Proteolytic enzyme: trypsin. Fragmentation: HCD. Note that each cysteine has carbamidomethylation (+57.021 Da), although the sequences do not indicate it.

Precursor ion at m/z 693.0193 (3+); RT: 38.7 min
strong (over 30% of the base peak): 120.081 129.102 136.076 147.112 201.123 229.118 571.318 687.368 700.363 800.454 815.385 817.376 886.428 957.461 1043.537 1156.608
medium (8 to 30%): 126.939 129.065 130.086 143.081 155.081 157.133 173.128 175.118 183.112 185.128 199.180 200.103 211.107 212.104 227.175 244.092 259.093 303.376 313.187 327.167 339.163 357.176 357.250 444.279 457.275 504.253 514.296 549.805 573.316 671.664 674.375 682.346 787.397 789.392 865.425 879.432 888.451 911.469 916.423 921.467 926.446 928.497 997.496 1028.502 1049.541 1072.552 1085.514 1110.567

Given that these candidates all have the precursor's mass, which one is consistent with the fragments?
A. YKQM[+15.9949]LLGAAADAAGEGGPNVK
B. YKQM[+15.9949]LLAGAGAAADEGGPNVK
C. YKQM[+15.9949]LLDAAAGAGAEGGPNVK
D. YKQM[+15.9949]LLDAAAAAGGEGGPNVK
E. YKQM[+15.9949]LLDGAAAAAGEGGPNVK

Final answer: B, YKQM[+15.9949]LLAGAGAAADEGGPNVK.

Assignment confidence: 0.99
Fragment annotation: y1-H2O (129.102); y1-NH3 (130.086); imm(Y) (136.076); y1 (147.112); internal AGA (200.103); internal GGP (212.104); internal EGG (244.092); internal LAGA (313.187); y4 (457.275); y5 (514.296); y6 (571.318); y7-H2O (682.346); y7 (700.363); y8 (815.385); y9 (886.428); b19++ (916.423); y10 (957.461); y11 (1028.502); b10 (1049.541); y12 (1085.514)